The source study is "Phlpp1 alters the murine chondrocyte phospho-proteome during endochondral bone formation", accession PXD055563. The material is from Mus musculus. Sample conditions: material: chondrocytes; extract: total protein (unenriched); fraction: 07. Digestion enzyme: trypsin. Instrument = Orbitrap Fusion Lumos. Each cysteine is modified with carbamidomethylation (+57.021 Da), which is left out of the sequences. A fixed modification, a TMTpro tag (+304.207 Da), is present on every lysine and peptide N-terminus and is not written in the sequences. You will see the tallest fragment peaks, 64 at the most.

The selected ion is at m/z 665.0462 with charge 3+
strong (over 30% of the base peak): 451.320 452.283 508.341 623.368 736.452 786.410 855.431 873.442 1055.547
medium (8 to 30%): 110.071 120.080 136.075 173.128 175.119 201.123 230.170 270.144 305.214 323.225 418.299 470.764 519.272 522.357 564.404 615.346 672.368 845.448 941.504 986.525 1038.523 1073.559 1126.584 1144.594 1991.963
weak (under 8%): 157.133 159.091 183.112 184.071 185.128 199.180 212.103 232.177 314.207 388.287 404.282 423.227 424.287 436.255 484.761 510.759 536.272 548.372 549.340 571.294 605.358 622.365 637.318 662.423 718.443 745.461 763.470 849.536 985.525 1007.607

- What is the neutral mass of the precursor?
  (m/z − 1.00728) × 3 = 1992.117 Da.

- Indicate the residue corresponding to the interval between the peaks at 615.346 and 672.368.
  The spacing of 57.022 matches glycine (G), whose residue mass is 57.021.

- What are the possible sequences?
  FYGNSLSALLDGK
Assignment confidence: near certain, 99%

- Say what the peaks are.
  451.32 -> y(1); 508.34 -> y(2); 623.37 -> y(3); 736.45 -> y(4); 849.54 -> y(5); 1007.61 -> y(7); 452.28 -> b(1); 615.35 -> b(2); 672.37 -> b(3); 786.41 -> b(4); 873.44 -> b(5); 986.53 -> b(6); 1073.56 -> b(7); 1144.59 -> b(8); 605.36 -> y(3)-18; 718.44 -> y(4)-18; 855.43 -> b(5)-18; 1055.55 -> b(7)-18; 1126.58 -> b(8)-18; 424.29 -> a(1); 845.45 -> a(5); 157.13 -> int. AL-28; 173.13 -> int. SL-28; 183.11 -> int. SL-18; 185.13 -> int. AL; 201.12 -> int. SL; 120.08 -> imm F; 136.08 -> imm Y; 305.21 -> intact tag

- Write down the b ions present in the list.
  b1, b2, b3, b4, b5, b6, b7 and b8.

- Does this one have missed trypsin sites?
  None.